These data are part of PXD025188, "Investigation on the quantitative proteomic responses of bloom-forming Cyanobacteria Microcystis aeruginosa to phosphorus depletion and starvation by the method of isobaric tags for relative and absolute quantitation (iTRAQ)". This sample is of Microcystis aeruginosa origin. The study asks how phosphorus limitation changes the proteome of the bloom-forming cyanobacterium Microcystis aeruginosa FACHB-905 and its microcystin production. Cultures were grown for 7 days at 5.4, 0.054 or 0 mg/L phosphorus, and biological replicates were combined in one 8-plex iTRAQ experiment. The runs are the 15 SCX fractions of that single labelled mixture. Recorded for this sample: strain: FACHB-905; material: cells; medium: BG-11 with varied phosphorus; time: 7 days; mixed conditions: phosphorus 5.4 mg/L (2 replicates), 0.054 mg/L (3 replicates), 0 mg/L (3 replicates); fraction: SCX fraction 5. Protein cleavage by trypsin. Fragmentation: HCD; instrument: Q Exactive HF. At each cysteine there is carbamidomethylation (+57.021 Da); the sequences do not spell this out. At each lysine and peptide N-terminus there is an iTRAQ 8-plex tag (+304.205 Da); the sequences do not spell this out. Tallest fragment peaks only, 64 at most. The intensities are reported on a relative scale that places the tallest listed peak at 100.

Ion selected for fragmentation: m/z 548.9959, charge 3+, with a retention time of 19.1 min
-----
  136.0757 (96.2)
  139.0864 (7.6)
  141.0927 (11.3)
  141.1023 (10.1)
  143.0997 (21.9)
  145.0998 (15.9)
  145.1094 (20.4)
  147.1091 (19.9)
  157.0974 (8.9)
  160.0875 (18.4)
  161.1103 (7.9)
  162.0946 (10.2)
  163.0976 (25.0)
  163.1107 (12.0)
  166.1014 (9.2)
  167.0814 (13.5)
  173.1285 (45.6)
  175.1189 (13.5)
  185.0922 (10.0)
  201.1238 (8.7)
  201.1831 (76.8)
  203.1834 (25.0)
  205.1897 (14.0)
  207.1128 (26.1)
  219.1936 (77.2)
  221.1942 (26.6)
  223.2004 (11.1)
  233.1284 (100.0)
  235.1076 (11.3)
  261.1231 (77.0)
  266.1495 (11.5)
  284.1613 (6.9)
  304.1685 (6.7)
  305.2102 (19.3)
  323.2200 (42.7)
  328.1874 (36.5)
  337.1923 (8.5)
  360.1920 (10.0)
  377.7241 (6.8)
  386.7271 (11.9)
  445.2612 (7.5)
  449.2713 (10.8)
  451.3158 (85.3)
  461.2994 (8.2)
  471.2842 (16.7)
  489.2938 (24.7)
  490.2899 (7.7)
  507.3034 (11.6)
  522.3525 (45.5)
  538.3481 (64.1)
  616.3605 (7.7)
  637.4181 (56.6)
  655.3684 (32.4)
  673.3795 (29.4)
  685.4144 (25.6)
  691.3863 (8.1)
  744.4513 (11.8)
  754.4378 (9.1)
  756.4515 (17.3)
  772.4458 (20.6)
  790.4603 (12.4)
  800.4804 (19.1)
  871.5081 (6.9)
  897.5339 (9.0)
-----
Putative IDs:
* TTPSVVAYAK (0.99)
Modified residues: only the fixed ones | Elemental formula: C61[13C]14H125N17[15N]2O21 | Residues the ladder does not order: T1-T2, P3-S4
Peak labels:
- immonium Y, 136.0757
- internal PSV-H2O, 266.1495
- internal PSV, 284.1613
- tag ion, 305.2102
- y1, 451.3158
- b2-H2O, 489.2938
- b2, 507.3034
- y2, 522.3525
- b4-H2O, 673.3795
- y3, 685.4144
- b4, 691.3863
- y4, 756.4515
- b5-H2O, 772.4458
- b5, 790.4603
- b6-H2O, 871.5081